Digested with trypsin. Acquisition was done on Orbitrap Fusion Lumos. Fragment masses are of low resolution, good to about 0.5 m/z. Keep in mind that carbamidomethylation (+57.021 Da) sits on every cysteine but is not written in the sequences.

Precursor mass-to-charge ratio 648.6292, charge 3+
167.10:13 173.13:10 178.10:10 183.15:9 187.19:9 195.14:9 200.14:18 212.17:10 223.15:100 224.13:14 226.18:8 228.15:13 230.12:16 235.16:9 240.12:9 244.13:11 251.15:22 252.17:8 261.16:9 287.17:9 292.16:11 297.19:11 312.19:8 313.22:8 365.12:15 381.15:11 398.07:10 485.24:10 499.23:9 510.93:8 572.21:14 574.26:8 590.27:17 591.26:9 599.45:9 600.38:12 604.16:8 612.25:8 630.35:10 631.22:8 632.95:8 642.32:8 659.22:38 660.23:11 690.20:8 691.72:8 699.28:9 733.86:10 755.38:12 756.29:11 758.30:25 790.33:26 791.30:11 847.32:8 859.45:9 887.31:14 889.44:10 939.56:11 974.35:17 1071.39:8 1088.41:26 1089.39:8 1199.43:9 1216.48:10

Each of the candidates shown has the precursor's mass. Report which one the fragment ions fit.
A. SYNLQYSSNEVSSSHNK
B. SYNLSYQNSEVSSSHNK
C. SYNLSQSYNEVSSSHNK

Choice B (SYNLSYQNSEVSSSHNK). b and y ions matched to peaks: 13 for A, 16 for B and 13 for C.

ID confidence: 99%
Explained peaks: 261.16 -> y2 | 398.07 -> y3 | 485.24 -> y4 | 572.21 -> y5 | 659.22 -> y6 | 758.30 -> y7 | 887.31 -> y8 | 974.35 -> y9 | 1088.41 -> y10 | 1216.48 -> y11 | 690.20 -> y12²⁺ | 733.86 -> y13²⁺ | 790.33 -> y14²⁺ | 847.32 -> y15²⁺ | 251.15 -> b2 | 365.12 -> b3 | 381.15 -> y3-NH3 | 642.32 -> y6-NH3 | 1071.39 -> y10-NH3 | 1199.43 -> y11-NH3 | 223.15 -> a2 | 660.23 -> y6 13C | 1089.39 -> y10 13C